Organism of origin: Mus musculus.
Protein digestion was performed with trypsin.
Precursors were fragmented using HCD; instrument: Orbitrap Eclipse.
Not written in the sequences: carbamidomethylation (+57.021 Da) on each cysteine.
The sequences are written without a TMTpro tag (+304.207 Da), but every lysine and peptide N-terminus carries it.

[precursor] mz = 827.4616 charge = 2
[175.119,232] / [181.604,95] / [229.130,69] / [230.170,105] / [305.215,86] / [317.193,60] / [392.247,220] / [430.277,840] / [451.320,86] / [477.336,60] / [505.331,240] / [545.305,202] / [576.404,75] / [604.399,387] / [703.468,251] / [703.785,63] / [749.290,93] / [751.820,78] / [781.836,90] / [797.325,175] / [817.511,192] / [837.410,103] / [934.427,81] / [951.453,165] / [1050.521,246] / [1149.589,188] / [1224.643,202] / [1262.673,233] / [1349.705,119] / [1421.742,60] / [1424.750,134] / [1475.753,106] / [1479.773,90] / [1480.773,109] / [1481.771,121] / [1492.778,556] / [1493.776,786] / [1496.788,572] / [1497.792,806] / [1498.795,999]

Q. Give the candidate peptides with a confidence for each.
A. SLVVNYEDLAAR
Posterior probability: 0.99
Alternatives: n/a

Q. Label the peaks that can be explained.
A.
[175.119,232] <y1> / [181.604,95] <n/a> / [229.130,69] <y2-NH3> / [230.170,105] <n/a> / [305.215,86] <cleaved tag> / [317.193,60] <y3> / [392.247,220] <b1> / [430.277,840] <y4> / [451.320,86] <n/a> / [477.336,60] <a2> / [505.331,240] <b2> / [545.305,202] <y5> / [576.404,75] <a3> / [604.399,387] <b3> / [703.468,251] <b4> / [703.785,63] <n/a> / [749.290,93] <n/a> / [751.820,78] <n/a> / [781.836,90] <n/a> / [797.325,175] <n/a> / [817.511,192] <b5> / [837.410,103] <y7> / [934.427,81] <y8-NH3> / [951.453,165] <y8> / [1050.521,246] <y9> / [1149.589,188] <y10> / [1224.643,202] <b8> / [1262.673,233] <y11> / [1349.705,119] <n/a> / [1421.742,60] <n/a> / [1424.750,134] <n/a> / [1475.753,106] <n/a> / [1479.773,90] <n/a> / [1480.773,109] <n/a> / [1481.771,121] <n/a> / [1492.778,556] <n/a> / [1493.776,786] <n/a> / [1496.788,572] <n/a> / [1497.792,806] <n/a> / [1498.795,999] <n/a>

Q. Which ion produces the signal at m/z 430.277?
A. The identity of the m/z 430.277 peak is y4: the last 4 residues (LAAR), charge 1+.

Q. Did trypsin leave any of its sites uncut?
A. No.

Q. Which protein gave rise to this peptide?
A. DNA replication licensing factor MCM2 (Mcm2, P97310), residues 229 to 240.